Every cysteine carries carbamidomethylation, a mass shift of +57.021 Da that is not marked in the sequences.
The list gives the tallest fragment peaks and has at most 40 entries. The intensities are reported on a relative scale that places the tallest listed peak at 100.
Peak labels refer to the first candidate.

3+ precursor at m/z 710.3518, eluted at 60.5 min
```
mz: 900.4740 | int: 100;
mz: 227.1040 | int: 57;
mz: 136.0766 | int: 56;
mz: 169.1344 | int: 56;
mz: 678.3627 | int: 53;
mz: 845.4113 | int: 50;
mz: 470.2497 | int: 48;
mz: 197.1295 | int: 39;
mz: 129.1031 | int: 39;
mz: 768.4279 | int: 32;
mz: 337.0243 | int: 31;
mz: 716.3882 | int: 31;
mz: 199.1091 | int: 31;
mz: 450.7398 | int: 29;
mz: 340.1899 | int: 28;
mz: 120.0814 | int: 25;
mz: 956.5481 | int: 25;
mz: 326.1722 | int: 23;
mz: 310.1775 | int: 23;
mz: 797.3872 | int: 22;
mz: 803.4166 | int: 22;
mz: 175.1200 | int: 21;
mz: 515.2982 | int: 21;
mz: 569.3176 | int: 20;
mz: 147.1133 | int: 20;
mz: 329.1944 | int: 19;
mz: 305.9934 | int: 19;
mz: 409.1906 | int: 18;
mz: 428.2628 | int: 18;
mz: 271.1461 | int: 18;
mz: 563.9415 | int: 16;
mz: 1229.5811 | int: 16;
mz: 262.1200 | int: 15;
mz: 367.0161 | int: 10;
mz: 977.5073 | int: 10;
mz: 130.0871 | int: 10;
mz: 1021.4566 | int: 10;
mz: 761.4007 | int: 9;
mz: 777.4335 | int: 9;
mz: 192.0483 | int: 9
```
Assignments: 900.4740 (y(8)); 227.1040 (b(2)); 470.2497 (y(4)); 716.3882 (y(6)); 199.1091 (a(2)); 450.7398 (y(8)++); 340.1899 (b(3)); 120.0814 (immonium F); 326.1722 (int(LDP)); 803.4166 (y(7)); 175.1200 (y(1)); 569.3176 (y(5)); 1229.5811 (b(11))
Peptide: PELMAEKDSLDPSFVHASR
How sure: 90%
Runners-up: -
Modifications: none
Formula: C92H145N25O31S
Theoretical neutral mass: 2128.0259 Da
Explained intensity: 41%
Organism: Homo sapiens
Measured neutral mass: 2128.034 Da

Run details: Species of origin: Homo sapiens. Fragmentation was done with HCD.